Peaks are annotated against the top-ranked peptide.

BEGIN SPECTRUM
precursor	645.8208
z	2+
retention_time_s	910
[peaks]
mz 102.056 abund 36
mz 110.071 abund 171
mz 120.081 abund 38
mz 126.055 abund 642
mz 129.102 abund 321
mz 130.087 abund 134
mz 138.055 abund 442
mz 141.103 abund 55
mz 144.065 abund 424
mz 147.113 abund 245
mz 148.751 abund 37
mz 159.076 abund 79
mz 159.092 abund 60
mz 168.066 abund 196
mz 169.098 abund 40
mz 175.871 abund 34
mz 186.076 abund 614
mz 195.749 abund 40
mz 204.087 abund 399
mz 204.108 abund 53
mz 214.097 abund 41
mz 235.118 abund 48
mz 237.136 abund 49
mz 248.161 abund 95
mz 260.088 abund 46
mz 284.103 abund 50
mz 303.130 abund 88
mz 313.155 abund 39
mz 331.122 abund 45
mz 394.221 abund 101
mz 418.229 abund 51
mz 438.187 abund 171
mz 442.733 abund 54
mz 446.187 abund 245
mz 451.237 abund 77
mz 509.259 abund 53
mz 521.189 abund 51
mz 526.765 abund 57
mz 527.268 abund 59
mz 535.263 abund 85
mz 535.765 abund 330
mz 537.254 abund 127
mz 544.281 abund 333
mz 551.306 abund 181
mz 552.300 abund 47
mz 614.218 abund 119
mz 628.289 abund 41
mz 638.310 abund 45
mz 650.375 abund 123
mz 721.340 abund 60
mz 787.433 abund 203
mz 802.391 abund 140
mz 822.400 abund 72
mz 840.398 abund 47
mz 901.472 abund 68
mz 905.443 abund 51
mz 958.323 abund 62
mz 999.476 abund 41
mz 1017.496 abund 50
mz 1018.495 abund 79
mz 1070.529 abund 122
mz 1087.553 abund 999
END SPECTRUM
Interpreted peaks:
m/z 147.11: y1 +K
m/z 248.16: y2 +T
m/z 551.31: y5 +TTT
m/z 650.38: y6 +V
m/z 787.43: y7 +H
m/z 394.22: y7++
m/z 901.47: y8 +N
m/z 451.24: y8++
m/z 438.19: b3 +WNH
m/z 537.25: b4 +V
m/z 638.31: b5 +T
m/z 840.40: b7 +TT
m/z 129.10: y1-H2O
m/z 130.09: y1-NH3
m/z 442.73: y8-NH3++
m/z 284.10: b2-NH3
m/z 721.34: b6-H2O
m/z 822.40: b7-H2O
m/z 509.26: a4
m/z 138.06: oxonium HexNAc fragment
m/z 144.07: oxonium HexNAc fragment
m/z 168.07: oxonium HexNAc-2H2O
m/z 186.08: oxonium HexNAc-H2O
m/z 204.09: oxonium HexNAc
m/z 544.28: Y0++
m/z 1087.55: Y0
m/z 237.14: internal HV
m/z 110.07: Imm-H
m/z 159.09: Imm-W
Rank 1: WNHVTTTTK with O-linked sugar of composition HexNAc1 (+203.079 Da); the site is not settled
Match confidence: probable, 90%
Measured neutral mass: 1289.627 Da

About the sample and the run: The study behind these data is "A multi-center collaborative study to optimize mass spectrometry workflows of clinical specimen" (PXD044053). The sample originates from Homo sapiens. The proteins underwent trypsin digestion. The fragments were produced by HCD.